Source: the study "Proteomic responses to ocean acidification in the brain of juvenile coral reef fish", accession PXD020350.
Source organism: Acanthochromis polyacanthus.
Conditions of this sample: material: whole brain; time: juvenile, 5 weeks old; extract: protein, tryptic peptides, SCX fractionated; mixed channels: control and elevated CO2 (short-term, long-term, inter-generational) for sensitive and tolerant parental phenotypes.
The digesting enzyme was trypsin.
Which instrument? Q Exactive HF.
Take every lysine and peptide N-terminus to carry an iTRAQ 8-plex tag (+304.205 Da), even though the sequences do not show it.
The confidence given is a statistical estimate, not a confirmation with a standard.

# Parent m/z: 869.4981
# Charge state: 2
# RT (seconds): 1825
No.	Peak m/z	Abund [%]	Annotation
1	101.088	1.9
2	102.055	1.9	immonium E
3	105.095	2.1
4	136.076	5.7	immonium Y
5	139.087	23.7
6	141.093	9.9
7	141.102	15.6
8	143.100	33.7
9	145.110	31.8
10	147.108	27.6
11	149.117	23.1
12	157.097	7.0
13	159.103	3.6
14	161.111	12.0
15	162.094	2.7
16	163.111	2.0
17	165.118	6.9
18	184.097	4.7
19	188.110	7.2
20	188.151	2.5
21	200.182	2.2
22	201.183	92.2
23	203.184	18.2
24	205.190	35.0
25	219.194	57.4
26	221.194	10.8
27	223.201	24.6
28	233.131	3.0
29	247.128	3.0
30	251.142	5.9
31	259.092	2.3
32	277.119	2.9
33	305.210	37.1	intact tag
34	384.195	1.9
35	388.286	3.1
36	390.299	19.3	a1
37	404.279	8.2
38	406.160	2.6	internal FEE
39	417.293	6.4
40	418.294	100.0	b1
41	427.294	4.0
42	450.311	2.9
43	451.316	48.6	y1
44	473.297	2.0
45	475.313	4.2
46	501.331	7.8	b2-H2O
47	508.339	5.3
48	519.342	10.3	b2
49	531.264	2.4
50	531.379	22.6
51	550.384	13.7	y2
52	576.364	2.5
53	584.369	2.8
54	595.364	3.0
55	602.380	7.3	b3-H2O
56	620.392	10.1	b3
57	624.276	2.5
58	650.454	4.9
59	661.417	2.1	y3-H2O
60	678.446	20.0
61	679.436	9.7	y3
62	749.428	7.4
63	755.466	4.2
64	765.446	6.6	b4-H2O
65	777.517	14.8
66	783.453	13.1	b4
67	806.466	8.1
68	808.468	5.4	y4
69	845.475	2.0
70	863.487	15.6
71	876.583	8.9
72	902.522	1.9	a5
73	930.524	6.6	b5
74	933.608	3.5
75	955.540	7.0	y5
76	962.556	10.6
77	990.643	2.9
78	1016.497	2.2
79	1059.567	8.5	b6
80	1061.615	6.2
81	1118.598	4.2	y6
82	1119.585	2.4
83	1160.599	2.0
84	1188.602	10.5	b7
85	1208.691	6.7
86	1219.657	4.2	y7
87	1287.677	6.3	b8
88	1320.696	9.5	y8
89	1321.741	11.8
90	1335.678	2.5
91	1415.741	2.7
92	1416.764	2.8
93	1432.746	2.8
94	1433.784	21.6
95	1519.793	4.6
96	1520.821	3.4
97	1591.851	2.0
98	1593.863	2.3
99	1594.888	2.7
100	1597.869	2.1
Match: LTTYFEEVK, firm
Error: +0.4 ppm; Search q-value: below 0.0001; From protein: Type-4 ice-structuring protein LS-12-like (A0A3Q1GK09); Position in protein: 29-37; Measured neutral mass: 1736.982 Da
Likely also present: IIFVVGGPGSGK (2+), giving 508.339 -> y2, 531.379 -> b2, 678.446 -> b3, 777.517 -> b4, 806.466 -> y6, 863.487 -> y7, 876.583 -> b5, 933.608 -> b6, 962.556 -> y8, 1208.691 -> y10